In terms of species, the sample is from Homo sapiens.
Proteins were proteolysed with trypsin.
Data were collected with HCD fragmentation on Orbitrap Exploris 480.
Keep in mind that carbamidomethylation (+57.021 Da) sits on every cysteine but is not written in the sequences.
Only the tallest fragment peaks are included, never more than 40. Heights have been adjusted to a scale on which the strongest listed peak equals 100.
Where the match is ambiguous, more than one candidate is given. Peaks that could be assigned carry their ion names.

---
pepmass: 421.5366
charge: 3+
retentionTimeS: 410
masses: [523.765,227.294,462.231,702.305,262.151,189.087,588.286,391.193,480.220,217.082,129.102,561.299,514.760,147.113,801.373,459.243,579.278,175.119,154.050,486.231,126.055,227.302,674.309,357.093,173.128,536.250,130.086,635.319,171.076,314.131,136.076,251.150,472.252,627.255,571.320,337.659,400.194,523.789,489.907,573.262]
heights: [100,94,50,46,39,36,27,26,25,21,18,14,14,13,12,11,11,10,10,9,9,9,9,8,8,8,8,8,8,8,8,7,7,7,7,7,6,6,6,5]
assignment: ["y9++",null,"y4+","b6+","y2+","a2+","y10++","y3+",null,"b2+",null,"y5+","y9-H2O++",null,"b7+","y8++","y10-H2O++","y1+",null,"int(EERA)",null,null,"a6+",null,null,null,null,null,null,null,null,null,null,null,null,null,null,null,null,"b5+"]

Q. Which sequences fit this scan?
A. SEERAEVAESR
Match confidence: confident, 99%
Other contenders: n/a

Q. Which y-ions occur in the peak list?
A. y1, y2, y3, y4, y5, y8, y9 and y10.

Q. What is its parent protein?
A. Isoform 2 of Tropomyosin beta chain (TPM2, P07951-2), residues 179 to 189; it is shared, with other genes numbering 1.